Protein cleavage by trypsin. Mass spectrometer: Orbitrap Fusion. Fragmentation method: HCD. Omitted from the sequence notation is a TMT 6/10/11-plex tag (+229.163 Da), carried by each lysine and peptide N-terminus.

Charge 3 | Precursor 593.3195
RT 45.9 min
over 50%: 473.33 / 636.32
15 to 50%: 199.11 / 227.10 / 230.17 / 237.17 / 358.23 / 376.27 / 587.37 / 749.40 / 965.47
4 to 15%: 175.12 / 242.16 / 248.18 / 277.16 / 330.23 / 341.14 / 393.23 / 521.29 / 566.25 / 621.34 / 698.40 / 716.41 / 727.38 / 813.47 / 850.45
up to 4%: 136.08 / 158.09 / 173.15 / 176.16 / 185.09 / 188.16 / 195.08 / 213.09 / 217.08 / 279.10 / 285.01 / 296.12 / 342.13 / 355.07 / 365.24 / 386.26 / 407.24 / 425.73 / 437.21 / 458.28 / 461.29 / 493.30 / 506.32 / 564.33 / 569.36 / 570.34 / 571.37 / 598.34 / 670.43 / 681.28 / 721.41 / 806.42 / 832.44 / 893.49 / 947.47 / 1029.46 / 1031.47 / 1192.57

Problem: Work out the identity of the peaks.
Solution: 376.27 [y1+ +K], 473.33 [y2+ +P], 237.17 [y2++], 587.37 [y3+ +N], 716.41 [y4+ +E], 813.47 [y5+ +P], 407.24 [y5++], 358.23 [b1+ +Q], 521.29 [b2+ +Y], 636.32 [b3+ +D], 749.40 [b4+ +I], 850.45 [b5+ +T], 965.47 [b6+ +D], 569.36 [y3-H2O+], 570.34 [y3-NH3+], 698.40 [y4-H2O+], 832.44 [b5-H2O+], 947.47 [b6-H2O+], 330.23 [a1+], 493.30 [a2+], 721.41 [a4+], 185.09 [internal-DP-CO], 199.11 [internal-PE-CO], 213.09 [internal-DP], 217.08 [internal-TD], 227.10 [internal-PE], 279.10 [internal-YD], 341.14 [internal-PEN], 342.13 [internal-DPE], 136.08 [imm. Y], 230.17 [tag ion]

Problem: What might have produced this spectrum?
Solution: QYDITDPENPK (fairly confident, 90%)

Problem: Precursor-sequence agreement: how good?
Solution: That is an error of +3.8 ppm, since the calculated m/z is 593.3173.

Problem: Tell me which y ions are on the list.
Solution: y1, y2, y3, y4 and y5.

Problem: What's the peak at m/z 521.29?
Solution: For m/z 521.29, the assignment is b2+: the first 2 residues (QY), charge 1+.

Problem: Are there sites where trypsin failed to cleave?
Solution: None present.